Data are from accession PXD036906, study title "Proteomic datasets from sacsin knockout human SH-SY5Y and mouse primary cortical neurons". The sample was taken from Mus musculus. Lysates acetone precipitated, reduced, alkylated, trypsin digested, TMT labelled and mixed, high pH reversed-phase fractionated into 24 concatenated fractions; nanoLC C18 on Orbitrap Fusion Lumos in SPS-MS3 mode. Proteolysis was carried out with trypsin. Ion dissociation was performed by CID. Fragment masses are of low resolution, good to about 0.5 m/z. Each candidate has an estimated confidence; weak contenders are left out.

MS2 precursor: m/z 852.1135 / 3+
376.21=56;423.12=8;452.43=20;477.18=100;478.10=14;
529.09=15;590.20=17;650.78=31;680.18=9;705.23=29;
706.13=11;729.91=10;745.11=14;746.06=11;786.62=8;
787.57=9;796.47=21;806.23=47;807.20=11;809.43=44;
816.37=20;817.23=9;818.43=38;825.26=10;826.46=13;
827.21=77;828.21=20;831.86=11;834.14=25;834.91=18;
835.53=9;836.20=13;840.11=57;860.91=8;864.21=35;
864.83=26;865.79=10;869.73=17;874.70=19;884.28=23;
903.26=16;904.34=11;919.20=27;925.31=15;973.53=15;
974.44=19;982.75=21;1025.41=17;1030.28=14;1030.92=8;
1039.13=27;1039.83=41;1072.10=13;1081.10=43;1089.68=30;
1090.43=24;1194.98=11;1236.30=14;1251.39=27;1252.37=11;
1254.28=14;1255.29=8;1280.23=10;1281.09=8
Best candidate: [+229.1629]-IWC[+47.9847]FGPDGTGPNILTDITK[+229.1629] (prob. 85%) or something unlisted (prob. 15%)
Formula: C109[13C]8H182N24[15N]2O35S | Theoretical neutral mass: 2553.3191 Da | Mass error: -0.2 ppm | Explained intensity: 53% | Backbone bonds with an ion: 13 of 18 | Observed mass: 2553.319 Da
Fragment assignments: {"376.21": "y1 +K[+229.1629]", "477.18": "y2 +T", "590.20": "y3 +I", "705.23": "y4 +D", "806.23": "y5 +T", "650.78": "y10²⁺", "729.91": "y12²⁺ +GT", "787.57": "y13²⁺ +D", "864.21": "y15²⁺ +GP", "529.09": "b2 +[+229.1629]-IW", "680.18": "b3 +C[+47.9847]", "827.21": "b4 +F", "884.28": "b5 +G", "818.43": "b13²⁺", "874.70": "b14²⁺ +L", "925.31": "b15²⁺ +T", "982.75": "b16²⁺ +D", "1039.83": "b17²⁺ +I", "809.43": "b13-H2O²⁺", "1081.10": "b18-H2O²⁺", "478.10": "y2 M+1", "706.13": "y4 M+1", "807.20": "y5 M+1", "828.21": "b4 M+1"}